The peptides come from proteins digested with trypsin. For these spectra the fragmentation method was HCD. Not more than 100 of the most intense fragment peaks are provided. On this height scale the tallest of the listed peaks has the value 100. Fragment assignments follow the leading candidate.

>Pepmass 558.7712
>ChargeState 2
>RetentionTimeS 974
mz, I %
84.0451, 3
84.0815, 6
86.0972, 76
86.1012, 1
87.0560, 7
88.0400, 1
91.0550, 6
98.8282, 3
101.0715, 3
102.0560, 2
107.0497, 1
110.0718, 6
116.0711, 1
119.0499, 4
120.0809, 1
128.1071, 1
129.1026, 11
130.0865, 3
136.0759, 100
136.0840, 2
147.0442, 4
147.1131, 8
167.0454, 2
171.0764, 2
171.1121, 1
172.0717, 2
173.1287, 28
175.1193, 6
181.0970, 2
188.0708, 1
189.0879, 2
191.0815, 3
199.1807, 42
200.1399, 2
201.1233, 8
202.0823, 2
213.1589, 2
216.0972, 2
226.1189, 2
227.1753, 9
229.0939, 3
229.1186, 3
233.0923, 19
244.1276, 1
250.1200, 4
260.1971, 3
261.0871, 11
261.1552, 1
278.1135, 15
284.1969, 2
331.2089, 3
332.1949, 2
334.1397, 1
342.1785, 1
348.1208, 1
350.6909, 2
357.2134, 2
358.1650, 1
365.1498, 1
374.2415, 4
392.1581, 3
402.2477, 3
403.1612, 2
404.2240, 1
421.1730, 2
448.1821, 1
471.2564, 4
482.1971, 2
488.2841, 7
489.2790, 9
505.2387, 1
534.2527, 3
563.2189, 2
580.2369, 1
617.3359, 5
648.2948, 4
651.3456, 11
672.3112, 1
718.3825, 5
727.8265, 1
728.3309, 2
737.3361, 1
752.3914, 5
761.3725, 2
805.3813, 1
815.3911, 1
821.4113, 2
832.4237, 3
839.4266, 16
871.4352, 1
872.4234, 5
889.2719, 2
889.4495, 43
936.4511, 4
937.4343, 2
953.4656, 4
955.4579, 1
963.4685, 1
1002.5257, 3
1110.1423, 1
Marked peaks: 147.1131 -> y1+, 260.1971 -> y2+, 374.2415 -> y3+, 488.2841 -> y4+, 651.3456 -> y5+, 752.3914 -> y6+, 839.4266 -> y7+, 953.4656 -> y8+, 278.1135 -> b2+, 365.1498 -> b3+, 129.1026 -> y1-H2O+, 130.0865 -> y1-NH3+, 357.2134 -> y3-NH3+, 471.2564 -> y4-NH3+, 821.4113 -> y7-H2O+, 936.4511 -> y8-NH3+, 261.0871 -> b2-NH3+, 348.1208 -> b3-NH3+, 448.1821 -> b4-H2O+, 250.1200 -> a2+, 171.0764 -> int. ST-H2O, 189.0879 -> int. ST, 202.0823 -> int. NS, 229.0939 -> int. NN, 342.1785 -> int. NNL, 392.1581 -> int. YNN, 505.2387 -> int. YNNL, 84.0815 -> Imm-K-NH3, 86.0972 -> Imm-L/I, 87.0560 -> Imm-N, 136.0759 -> Imm-Y
What it could be:
  YNSTYNNLK: 99%
Mods: none; Formula: C49H73N13O17; Theoretical neutral mass: 1115.5247 Da; Error: +2.8 ppm; Bond coverage: 8 of 8; Neutral mass: 1115.528 Da; Specificity: one end was not made by the enzyme; Order not fixed by the main ion series: none